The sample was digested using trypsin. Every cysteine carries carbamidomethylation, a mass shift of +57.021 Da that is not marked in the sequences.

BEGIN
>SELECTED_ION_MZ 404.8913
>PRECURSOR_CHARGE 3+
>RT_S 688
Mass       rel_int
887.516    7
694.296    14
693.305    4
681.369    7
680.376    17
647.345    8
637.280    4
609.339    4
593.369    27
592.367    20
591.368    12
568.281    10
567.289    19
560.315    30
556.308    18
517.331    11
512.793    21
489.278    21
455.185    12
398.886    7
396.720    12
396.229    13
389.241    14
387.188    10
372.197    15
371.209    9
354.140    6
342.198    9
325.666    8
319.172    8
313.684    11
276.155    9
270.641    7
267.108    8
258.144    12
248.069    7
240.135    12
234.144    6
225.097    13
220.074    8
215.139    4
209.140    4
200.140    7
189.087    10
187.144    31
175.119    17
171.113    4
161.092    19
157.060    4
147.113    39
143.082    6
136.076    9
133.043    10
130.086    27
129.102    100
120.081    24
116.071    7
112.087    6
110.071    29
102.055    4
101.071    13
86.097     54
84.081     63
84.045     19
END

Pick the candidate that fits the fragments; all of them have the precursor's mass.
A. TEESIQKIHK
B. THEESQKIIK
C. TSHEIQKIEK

Which one? C, TSHEIQKIEK. Totals of matched b and y ions: 2 for A, 3 for B and 9 for C.

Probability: 99%
Peak identities:
84.045  Imm-E-H2O
84.081  Imm-K-NH3
86.097  Imm-L/I
101.071  Imm-Q
102.055  Imm-E
110.071  Imm-H
129.102  y1-H2O
130.086  y1-NH3
147.113  y1
161.092  a2
189.087  b2
258.144  y2-H2O
276.155  y2
342.198  y8^3
354.140  int SHE
371.209  y9^3
389.241  y3
398.886  precursor-H2O^3
455.185  b4
512.793  y8^2
517.331  y4
556.308  y9^2
887.516  y7
Further peaks fit a co-eluting peptide: CSAGISGR, 2+, precursor 404.19. Ions: y1 175.119, b2 248.069, y3 319.172, y5 489.278, y6 560.315, y7 647.345